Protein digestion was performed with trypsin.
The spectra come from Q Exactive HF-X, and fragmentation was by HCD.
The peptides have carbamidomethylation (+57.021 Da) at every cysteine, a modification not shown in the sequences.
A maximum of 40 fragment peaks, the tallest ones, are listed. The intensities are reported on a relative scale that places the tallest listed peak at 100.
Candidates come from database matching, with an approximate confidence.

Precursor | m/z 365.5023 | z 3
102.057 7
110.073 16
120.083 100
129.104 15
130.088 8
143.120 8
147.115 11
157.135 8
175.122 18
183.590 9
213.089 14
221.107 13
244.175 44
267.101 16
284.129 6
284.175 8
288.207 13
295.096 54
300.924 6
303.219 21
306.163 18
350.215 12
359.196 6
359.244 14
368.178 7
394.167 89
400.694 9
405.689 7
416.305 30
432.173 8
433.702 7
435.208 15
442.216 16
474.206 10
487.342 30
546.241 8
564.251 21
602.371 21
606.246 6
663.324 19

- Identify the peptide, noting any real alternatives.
  * FM[Oxidation]HVEEMR (firm)

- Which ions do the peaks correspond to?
  175.12 (y(1)), 306.16 (y(2)), 435.21 (y(3)), 564.25 (y(4)), 663.32 (y(5)), 400.69 (y(6)^2+), 474.21 (y(7)^2+), 432.17 (b(3)), 546.24 (y(4)-H2O), 442.22 (y(7)-CH4SO^2+), 368.18 (b(3)-CH4SO), 102.06 (imm. E), 110.07 (imm. H), 120.08 (imm. F)

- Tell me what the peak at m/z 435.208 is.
  The identity of the m/z 435.208 peak is y(3): the last 3 residues (EMR), charge 1+.